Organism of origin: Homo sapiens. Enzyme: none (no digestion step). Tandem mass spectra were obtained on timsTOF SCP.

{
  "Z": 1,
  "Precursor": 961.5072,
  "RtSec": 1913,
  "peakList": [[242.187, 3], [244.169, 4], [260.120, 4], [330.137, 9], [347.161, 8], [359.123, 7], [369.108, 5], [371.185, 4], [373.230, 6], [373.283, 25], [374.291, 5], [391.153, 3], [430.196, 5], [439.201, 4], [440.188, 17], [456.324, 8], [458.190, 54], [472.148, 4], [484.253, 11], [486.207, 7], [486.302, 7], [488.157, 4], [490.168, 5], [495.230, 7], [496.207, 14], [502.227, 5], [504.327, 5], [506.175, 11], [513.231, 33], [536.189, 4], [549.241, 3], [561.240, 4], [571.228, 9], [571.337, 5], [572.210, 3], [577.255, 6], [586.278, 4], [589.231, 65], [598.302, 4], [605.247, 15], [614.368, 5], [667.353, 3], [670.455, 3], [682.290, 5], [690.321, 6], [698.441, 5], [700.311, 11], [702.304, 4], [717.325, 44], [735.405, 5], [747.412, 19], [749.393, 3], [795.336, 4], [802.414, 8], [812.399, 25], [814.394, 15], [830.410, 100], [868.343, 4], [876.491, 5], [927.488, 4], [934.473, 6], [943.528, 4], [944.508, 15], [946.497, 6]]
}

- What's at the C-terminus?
  That is leucine or isoleucine (L/I).

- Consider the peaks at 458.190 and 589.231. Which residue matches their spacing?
  The distance between the peaks is 131.041, which fits the residue mass of methionine (M), 131.040.

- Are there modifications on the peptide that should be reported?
  None.

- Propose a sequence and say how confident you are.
  VDDQMKLL (99%)

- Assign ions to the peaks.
  373.283 y3, 504.327 y4, 747.412 y6, 458.190 b4, 589.231 b5, 717.325 b6, 830.410 b7, 571.228 b5-H2O, 572.210 b5-NH3, 812.399 b7-H2O, 430.196 a4, 561.240 a5, 802.414 a7, 242.187 internal-KL, 359.123 internal-DDQ, 373.230 internal-MKL, 490.168 internal-DDQM, 374.291 y3 13C

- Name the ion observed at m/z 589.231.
  Peak m/z 589.231 -> b5: the first 5 residues (VDDQM), charge 1+.

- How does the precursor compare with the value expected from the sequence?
  +5.1 ppm, based on a calculated m/z of 961.5023.